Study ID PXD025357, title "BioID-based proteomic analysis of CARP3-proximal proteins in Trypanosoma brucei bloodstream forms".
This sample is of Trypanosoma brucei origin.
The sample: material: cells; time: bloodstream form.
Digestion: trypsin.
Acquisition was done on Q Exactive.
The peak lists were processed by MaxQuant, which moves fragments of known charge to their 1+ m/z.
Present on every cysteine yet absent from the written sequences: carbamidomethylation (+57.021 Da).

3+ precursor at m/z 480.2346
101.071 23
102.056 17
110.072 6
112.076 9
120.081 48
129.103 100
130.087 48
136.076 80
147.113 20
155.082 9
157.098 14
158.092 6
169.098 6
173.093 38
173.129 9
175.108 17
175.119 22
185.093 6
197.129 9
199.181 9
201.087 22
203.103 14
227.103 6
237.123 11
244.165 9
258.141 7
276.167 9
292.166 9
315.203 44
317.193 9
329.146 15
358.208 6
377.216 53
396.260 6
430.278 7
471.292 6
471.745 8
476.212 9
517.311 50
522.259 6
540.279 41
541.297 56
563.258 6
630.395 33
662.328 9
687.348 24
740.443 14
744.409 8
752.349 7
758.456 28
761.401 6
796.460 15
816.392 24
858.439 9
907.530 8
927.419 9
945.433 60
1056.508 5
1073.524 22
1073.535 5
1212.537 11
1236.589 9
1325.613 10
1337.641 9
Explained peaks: 175.12 y1 | 276.17 y2 | 377.22 y3 | 540.28 y4 | 687.35 y5 | 816.39 y6 | 945.43 y7 | 1073.52 y8 | 1236.59 y9 | 1337.64 y10 | 203.10 b2 | 752.35 b6 | 158.09 y1-NH3 | 927.42 y7-H2O | 1056.51 y8-NH3 | 185.09 b2-H2O | 175.11 a2 | 522.26 int. TYKE | 102.06 imm(E) | 120.08 imm(F) | 136.08 imm(Y)
Putative peptide: TTYKEEFYTTR
Confidence: very strong
Lower-ranked matches: none found
Elemental formula: C65H95N15O22
Theoretical neutral mass: 1437.6776 Da
Error: +3.0 ppm
Intensity explained: 40%
Cleavages seen: 10 of 10
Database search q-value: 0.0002
Source protein: PAB1-binding protein 1 (PBP1, Q57UZ7)
Residues: 151-161